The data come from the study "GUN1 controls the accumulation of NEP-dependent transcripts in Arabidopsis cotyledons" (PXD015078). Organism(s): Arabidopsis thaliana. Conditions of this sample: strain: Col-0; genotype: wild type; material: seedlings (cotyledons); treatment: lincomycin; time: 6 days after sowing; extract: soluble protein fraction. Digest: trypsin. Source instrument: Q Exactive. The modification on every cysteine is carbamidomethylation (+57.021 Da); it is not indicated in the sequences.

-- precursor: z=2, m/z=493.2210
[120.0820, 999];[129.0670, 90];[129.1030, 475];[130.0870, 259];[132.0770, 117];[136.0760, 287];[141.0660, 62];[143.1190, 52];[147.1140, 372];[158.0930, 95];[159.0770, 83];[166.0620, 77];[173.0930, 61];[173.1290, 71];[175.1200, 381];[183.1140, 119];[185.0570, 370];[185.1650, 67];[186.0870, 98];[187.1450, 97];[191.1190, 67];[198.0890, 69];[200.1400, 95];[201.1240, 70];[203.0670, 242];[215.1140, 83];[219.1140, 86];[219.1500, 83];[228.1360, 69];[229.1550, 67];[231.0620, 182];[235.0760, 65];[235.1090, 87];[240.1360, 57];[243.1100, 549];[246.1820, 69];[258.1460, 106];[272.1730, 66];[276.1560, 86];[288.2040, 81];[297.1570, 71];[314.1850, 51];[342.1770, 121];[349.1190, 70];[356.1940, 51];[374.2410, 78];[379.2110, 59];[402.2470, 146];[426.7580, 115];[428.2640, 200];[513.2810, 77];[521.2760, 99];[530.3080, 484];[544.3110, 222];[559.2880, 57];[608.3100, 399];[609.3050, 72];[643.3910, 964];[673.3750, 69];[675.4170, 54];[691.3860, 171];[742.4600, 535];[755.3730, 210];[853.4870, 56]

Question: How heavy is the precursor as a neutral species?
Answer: 984.427 Da = 2 × (m/z − 1.00728).

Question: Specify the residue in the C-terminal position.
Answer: The residue is lysine (K).

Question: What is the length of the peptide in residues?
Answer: 8 amino acid residues.

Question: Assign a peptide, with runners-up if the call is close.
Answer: DDFSM(ox)NIK
How sure: 0.99
Alternatives: none close

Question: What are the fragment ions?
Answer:
ion	m/z
immonium F	120.08
y1-18	129.10
y1-17	130.09
y1	147.11
a2	203.07
b2	231.06
internal SM(ox)N	349.12
y3	374.24
y4	521.28
y5-64	544.31
y5	608.31
y6	755.37